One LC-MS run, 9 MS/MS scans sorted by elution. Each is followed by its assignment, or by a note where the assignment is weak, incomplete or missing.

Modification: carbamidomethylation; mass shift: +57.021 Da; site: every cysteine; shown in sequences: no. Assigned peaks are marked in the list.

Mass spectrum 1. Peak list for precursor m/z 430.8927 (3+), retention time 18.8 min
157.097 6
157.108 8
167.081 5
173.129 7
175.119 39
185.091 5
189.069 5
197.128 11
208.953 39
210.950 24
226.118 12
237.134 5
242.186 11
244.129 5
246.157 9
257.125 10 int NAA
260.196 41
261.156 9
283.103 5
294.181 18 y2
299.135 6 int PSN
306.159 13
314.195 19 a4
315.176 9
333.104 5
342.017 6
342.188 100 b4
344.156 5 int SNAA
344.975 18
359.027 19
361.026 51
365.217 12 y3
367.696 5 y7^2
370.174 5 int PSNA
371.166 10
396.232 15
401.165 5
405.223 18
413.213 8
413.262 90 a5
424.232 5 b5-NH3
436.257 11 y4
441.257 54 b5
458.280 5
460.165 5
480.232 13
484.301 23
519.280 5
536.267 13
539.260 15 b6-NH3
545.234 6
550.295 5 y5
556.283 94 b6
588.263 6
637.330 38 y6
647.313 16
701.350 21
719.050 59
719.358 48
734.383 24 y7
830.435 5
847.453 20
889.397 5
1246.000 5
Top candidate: RGAGVDPSNAAFK selected as M+1 (prob. 0.99)

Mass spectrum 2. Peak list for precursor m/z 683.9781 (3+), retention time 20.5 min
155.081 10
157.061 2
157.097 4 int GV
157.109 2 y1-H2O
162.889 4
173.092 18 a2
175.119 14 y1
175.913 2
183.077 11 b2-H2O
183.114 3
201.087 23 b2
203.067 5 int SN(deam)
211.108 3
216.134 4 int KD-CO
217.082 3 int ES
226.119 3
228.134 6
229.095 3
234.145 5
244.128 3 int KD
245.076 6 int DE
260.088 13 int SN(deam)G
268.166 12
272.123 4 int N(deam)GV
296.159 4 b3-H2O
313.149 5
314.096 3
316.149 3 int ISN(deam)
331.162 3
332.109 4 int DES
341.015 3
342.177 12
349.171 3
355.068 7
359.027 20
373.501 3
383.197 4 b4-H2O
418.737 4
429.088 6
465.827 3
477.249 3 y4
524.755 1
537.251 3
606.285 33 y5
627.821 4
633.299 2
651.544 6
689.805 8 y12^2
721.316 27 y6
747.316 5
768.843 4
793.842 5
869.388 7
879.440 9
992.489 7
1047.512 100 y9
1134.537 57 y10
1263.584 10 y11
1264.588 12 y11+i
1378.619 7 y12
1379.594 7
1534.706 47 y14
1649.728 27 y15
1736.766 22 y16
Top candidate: EAISN(deam)GVDESPTKDESSQR (prob. 0.90)

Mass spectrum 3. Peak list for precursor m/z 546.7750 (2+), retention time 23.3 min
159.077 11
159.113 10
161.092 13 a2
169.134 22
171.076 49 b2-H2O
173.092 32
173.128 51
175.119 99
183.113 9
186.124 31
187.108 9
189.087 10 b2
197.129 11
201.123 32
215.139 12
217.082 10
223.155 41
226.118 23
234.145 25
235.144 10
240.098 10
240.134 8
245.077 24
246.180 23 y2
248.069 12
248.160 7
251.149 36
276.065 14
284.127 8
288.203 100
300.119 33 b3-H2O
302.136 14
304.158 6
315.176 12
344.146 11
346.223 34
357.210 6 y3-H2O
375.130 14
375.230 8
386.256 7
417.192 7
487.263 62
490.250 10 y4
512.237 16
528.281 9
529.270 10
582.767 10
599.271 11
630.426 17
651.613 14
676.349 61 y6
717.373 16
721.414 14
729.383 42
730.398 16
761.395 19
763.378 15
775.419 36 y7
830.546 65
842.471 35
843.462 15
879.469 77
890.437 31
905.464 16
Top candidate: STEVSVDEVK (prob. 0.99)

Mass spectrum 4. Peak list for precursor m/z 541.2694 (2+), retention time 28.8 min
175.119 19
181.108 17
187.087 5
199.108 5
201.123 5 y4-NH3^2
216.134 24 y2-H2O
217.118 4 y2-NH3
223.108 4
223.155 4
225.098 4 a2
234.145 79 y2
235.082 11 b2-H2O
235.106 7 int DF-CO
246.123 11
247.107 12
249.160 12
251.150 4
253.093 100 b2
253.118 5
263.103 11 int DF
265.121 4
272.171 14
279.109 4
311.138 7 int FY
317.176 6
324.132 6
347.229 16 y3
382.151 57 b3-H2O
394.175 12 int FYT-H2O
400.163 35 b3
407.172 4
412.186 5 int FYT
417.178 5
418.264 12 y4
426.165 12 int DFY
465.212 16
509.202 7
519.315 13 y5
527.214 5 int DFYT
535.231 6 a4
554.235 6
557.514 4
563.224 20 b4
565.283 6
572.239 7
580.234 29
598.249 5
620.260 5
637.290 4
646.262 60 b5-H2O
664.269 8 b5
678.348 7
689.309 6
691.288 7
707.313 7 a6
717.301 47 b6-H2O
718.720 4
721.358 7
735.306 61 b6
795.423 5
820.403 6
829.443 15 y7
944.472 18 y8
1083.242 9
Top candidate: HDFYTAISK (prob. 0.99)

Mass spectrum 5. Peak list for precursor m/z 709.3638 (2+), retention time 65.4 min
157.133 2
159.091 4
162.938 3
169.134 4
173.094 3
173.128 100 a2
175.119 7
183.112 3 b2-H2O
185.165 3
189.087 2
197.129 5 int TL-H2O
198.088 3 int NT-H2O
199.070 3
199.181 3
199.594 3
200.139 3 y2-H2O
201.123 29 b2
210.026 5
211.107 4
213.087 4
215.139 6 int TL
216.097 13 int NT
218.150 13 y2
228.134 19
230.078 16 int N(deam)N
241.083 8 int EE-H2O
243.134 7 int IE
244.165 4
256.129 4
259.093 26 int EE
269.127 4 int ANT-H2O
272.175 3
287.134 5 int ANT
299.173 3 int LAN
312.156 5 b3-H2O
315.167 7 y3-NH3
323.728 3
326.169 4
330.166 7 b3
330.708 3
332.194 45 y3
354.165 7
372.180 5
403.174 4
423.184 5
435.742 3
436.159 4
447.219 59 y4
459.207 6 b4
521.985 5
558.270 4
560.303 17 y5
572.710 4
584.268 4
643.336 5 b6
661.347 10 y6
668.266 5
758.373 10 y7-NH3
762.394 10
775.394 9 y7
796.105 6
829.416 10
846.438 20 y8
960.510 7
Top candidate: SIEELANTLN(deam)NAK (prob. 0.90); alternatively SIEELANTLNN(deam)AK (prob. 0.05)

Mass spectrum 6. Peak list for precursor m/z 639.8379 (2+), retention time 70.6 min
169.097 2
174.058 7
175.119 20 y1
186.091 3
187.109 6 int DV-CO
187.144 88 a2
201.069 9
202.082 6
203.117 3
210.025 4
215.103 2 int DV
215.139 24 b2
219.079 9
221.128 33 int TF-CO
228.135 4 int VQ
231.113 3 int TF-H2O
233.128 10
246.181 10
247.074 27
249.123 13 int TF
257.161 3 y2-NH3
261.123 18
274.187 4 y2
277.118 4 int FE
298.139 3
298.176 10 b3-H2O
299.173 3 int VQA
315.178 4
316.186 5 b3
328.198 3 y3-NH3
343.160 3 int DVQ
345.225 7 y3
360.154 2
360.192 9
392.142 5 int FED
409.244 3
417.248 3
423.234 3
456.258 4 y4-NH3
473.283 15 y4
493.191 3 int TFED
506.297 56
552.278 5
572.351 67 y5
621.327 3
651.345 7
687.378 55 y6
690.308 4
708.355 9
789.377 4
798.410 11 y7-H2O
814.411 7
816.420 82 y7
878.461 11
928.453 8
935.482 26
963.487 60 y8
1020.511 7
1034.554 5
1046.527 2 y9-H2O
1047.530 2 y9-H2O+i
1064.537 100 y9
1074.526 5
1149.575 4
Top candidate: TLTFEDVQAVR (prob. 0.99)

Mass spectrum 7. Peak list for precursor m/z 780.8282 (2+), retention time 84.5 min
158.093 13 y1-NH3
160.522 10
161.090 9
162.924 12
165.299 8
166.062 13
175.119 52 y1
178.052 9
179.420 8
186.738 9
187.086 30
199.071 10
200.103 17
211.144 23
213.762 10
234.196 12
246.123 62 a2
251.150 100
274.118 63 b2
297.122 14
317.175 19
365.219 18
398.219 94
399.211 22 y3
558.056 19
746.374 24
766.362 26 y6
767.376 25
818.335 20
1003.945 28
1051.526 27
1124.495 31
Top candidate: SWYDNEFGYSHR (prob. 0.75)

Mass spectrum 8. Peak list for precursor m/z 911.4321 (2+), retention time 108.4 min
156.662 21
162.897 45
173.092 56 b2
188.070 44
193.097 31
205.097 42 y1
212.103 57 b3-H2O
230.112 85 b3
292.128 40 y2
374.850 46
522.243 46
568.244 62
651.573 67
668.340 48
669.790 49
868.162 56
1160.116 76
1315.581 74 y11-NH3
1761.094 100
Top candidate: TAGYPNVNIHNFTTSW (prob. 0.90)

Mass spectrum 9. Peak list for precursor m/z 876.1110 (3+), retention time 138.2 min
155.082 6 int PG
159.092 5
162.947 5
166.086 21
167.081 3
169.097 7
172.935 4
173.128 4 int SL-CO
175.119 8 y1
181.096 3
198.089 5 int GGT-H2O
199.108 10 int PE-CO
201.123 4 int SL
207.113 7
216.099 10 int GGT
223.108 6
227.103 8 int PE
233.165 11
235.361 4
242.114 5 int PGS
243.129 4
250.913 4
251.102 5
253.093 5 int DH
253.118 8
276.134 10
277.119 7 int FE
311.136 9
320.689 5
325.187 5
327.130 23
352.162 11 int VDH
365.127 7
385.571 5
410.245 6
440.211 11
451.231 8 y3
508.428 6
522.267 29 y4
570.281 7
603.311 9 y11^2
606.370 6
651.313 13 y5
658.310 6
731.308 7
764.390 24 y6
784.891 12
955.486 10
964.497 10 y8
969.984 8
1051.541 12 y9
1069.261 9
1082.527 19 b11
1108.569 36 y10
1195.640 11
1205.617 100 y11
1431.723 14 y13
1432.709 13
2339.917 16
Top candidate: AGGTTMIVDHVIPEPGSSLLEAFER (prob. 0.90)

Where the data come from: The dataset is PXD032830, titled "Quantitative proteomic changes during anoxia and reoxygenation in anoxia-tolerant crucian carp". Sample details: organism: Carassius carassius. Protease for the digest: trypsin. These spectra were measured on Q Exactive.